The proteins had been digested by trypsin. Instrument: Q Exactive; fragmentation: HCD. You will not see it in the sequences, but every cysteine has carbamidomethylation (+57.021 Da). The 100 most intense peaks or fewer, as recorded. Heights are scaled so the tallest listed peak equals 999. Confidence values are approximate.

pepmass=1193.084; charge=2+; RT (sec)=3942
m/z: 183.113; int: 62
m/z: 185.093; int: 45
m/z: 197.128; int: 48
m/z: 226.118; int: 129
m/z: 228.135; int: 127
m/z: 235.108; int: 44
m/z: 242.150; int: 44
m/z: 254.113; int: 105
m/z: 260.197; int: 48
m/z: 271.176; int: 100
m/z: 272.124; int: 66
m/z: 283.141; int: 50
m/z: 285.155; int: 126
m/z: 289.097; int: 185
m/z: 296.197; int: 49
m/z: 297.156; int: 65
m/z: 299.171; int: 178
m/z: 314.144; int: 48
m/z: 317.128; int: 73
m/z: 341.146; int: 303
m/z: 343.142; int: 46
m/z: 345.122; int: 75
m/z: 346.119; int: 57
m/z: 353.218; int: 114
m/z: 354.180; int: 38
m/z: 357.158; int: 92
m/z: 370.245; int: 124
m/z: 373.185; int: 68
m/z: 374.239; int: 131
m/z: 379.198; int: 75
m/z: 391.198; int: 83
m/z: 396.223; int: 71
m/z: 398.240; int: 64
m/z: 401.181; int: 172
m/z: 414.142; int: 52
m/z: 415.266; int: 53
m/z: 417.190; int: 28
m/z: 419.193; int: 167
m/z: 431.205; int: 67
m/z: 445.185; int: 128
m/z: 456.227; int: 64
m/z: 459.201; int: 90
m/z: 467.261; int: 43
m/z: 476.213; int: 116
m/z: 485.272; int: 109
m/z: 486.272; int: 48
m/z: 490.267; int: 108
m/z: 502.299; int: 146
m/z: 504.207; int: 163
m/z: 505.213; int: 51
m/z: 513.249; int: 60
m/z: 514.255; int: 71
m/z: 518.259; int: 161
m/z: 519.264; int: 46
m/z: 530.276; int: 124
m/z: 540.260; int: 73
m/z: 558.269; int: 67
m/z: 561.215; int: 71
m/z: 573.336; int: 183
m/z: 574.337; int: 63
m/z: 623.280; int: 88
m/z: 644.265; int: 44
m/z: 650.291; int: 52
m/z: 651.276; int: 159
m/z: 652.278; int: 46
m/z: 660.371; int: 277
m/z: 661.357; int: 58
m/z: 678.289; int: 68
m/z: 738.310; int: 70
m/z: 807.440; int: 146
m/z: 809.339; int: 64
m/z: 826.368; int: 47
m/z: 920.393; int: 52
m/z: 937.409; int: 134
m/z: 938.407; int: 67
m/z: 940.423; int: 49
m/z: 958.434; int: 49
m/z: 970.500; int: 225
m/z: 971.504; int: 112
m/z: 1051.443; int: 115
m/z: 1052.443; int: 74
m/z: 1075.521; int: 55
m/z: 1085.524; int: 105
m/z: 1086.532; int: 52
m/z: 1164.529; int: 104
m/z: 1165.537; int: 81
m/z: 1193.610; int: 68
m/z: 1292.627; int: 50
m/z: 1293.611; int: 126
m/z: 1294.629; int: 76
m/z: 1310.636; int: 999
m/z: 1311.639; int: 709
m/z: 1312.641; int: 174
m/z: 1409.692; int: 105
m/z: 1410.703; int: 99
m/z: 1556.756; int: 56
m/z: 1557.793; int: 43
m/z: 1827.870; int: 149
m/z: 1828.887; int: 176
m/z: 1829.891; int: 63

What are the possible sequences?
VGIGACPSSFVPQDYFSAQNIK, 0.99

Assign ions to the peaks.
260.20 y2, 374.24 y3, 502.30 y4, 573.34 y5, 660.37 y6, 807.44 y7, 970.50 y8, 1085.52 y9, 1310.64 y11, 1409.69 y12, 1556.76 y13, 1827.87 y16, 398.24 b5, 558.27 b6, 1075.52 b11, 485.27 y4-NH3, 1292.63 y11-H2O, 1293.61 y11-NH3, 540.26 b6-H2O, 958.43 b10-H2O, 370.25 a5, 530.28 a6, 228.14 int(GIG), 242.15 int(IGA), 254.11 int(PSS-H2O), 272.12 int(PSS), 289.10 int(GAC), 299.17 int(GIGA), 314.14 int(AQN), 341.15 int(PQD), 345.12 int(CPS), 419.19 int(PSSF), 504.21 int(PQDY), 518.26 int(PSSFV), 651.28 int(PQDYF), 738.31 int(PQDYFS), 486.27 y4-NH3 M+1, 505.21 int(PQDY) M+1, 519.26 int(PSSFV) M+1, 574.34 y5 M+1, 652.28 int(PQDYF) M+1, 971.50 y8 M+1, 1086.53 y9 M+1, 1311.64 y11 M+1, 1312.64 y11 M+2, 1410.70 y12 M+1, 1828.89 y16 M+1, 1829.89 y16 M+2

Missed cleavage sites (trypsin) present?
None.